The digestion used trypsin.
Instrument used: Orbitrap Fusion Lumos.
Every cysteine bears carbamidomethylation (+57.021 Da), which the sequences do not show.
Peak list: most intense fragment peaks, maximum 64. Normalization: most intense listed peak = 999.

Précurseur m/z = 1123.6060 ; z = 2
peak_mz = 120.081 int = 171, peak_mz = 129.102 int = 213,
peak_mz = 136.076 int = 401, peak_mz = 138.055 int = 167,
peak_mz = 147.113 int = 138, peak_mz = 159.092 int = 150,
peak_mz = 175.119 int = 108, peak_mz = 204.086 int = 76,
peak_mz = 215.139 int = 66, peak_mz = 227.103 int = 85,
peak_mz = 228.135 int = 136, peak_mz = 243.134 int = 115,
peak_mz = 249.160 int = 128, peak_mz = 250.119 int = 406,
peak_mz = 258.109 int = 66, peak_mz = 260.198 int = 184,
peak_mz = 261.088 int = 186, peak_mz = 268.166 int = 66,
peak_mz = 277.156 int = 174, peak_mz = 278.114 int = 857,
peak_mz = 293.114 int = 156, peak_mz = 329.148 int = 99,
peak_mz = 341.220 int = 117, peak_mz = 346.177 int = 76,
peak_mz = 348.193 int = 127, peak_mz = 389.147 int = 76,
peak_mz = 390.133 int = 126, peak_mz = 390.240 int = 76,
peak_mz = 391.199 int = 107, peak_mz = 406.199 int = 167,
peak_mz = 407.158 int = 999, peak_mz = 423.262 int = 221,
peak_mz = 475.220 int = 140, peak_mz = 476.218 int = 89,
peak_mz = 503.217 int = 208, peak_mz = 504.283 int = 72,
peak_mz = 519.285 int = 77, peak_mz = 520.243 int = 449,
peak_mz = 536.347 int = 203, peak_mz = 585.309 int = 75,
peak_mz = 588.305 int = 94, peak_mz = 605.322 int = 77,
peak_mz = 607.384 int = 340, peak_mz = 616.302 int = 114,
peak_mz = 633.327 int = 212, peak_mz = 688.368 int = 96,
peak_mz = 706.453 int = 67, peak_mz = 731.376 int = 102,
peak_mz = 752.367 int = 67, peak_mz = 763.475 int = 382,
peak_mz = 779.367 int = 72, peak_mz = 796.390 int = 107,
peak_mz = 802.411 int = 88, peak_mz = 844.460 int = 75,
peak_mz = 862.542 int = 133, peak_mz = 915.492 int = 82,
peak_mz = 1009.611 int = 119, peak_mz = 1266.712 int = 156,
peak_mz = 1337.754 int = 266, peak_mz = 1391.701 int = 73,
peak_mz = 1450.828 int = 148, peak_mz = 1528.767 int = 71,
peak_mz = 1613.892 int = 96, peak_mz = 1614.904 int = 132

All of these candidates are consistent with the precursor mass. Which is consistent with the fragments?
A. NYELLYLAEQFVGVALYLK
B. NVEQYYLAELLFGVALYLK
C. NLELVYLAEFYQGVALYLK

Result: A, NYELLYLAEQFVGVALYLK. Matched b and y ions stand at 18 for A, 7 for B and 8 for C.

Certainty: 0.99
Fragment annotation: 147.113 is y1 +K, 260.198 is y2 +L, 423.262 is y3 +Y, 536.347 is y4 +L, 607.384 is y5 +A, 706.453 is y6 +V, 763.475 is y7 +G, 862.542 is y8 +V, 1009.611 is y9 +F, 1266.712 is y11 +EQ, 1337.754 is y12 +A, 1450.828 is y13 +L, 1613.892 is y14 +Y, 278.114 is b2 +NY, 407.158 is b3 +E, 520.243 is b4 +L, 633.327 is b5 +L, 796.390 is b6 +Y, 129.102 is y1-H2O, 261.088 is b2-NH3, 389.147 is b3-H2O, 390.133 is b3-NH3, 503.217 is b4-NH3, 616.302 is b5-NH3, 779.367 is b6-NH3, 250.119 is a2, 215.139 is internal EL-CO, 228.135 is internal GVA, 243.134 is internal EL, 249.160 is internal LY-CO, 258.109 is internal EQ, 277.156 is internal LY, 293.114 is internal YE, 329.148 is internal AEQ, 341.220 is internal GVAL, 348.193 is internal YLA, 390.240 is internal LLY, 406.199 is internal YEL, 476.218 is internal AEQF, 519.285 is internal YELL, 120.081 is imm(F), 136.076 is imm(Y), 1614.904 is y14 isotope